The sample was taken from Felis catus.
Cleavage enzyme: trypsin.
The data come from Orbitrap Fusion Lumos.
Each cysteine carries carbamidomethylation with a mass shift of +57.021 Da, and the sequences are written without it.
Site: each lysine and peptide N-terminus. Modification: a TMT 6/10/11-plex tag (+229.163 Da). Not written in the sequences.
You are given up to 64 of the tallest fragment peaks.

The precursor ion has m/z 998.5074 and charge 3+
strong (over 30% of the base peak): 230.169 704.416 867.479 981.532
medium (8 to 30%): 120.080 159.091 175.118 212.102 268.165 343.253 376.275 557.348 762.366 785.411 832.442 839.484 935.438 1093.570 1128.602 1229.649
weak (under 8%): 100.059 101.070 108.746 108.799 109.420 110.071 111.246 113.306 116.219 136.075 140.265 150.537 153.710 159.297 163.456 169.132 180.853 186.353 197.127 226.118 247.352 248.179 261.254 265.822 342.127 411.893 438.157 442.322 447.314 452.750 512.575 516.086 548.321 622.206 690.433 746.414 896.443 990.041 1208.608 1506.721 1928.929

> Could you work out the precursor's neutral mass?
2992.500 Da, obtained as 3 × (m/z − 1.00728).

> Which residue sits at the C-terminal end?
R = arginine.

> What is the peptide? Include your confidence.
IVDFYPEDNNSLQTFPVPVAEVDR, 99%

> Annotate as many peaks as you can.
175.118  y1
785.411  y7
981.532  y9
1128.602  y10
1229.649  y11
343.253  b1
442.322  b2
557.348  b3
704.416  b4
867.479  b5
1093.570  b7
1208.608  b8
839.484  a5
169.132  int. PV-CO
197.127  int. PV
268.165  int. PVA
342.127  int. PED
101.070  Q immonium
120.080  F immonium
136.075  Y immonium
230.169  whole tag

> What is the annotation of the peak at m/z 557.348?
The ion at m/z 557.348 is b3, corresponding to the first 3 residues (IVD), charge 1+.